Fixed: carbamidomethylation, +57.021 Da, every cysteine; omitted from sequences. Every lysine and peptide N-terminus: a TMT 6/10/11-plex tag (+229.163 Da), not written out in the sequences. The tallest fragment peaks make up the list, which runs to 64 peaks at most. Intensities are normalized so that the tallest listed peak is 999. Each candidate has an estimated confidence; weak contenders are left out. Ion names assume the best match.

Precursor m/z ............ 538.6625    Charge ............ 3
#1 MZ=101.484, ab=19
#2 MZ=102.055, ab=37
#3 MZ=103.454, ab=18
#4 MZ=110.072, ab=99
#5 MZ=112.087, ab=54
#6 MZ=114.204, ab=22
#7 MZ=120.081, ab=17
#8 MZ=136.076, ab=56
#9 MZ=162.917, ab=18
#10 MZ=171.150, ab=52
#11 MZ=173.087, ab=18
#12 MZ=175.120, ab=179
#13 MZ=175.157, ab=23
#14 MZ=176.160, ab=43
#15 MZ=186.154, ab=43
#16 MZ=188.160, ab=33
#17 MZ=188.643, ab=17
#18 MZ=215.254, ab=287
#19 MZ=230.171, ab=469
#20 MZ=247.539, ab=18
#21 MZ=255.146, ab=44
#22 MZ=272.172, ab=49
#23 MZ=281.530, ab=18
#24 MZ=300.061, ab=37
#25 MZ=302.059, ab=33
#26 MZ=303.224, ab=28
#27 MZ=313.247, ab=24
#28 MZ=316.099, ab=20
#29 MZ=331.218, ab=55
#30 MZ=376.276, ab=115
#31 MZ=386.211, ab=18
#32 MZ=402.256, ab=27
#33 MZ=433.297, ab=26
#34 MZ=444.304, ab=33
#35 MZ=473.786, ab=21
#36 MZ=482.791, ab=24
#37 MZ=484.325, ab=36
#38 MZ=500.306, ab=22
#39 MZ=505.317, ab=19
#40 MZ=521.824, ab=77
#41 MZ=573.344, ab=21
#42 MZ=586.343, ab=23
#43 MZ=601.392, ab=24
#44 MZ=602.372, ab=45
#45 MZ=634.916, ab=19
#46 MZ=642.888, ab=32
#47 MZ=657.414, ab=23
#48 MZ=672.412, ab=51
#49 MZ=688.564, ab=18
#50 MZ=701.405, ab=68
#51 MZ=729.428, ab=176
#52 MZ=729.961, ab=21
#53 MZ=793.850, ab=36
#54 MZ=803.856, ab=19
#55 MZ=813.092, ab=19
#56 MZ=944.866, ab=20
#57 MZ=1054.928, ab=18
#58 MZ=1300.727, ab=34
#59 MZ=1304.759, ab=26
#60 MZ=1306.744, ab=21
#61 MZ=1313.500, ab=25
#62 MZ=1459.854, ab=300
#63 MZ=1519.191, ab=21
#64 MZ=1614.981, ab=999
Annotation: 175.12 y1 +R, 272.17 y2 +P, 386.21 y3 +N, 331.22 b1 +T, 444.30 b2 +I, 573.34 b3 +E, 701.41 b5 +AG, 255.15 y2-NH3, 303.22 a1, 102.06 E immonium, 112.09 R-NH3 immonium, 230.17 intact tag
Suggested sequence: TIEAGIGKNPR - 90%
Modifications: only the fixed ones
Calculated monoisotopic mass: 1612.9666 Da
Bonds covered: 7 of 10
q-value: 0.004
Species: Homo sapiens
Stretches of unproven order: A4-G5, I6-K8

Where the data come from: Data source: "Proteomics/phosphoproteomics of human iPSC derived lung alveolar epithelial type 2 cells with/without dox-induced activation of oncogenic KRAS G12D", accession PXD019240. Species sampled: Homo sapiens. Peptides were generated by digestion with trypsin. Spectra were acquired on Q Exactive HF-X. Peaks come from MaxQuant's processed lists, in which most multiply charged fragments are given as 1+.